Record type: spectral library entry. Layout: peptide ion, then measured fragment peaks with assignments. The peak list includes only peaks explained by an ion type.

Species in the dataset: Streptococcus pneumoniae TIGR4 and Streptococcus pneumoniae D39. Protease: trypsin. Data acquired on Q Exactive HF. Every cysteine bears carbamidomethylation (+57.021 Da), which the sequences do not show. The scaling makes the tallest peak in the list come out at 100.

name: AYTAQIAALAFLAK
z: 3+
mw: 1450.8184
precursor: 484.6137
masses: [136.076, 207.111, 332.197, 549.334, 733.464, 478.300, 218.149, 403.236, 185.128, 101.072, 147.112, 336.159, 157.133, 331.234, 129.103]
heights: [100, 83, 69, 66, 55, 52, 51, 46, 44, 39, 34, 31, 29, 28, 25]
label: ["imm. Y", "a2", "internal-LAF", "y5", "y7", "y4", "y2", "internal-ALAF", "internal-IA", "imm. Q", "y1", "b3", "internal-IA-CO", "y3", "y1-H2O"]
Confidence in the match: very strong, 99%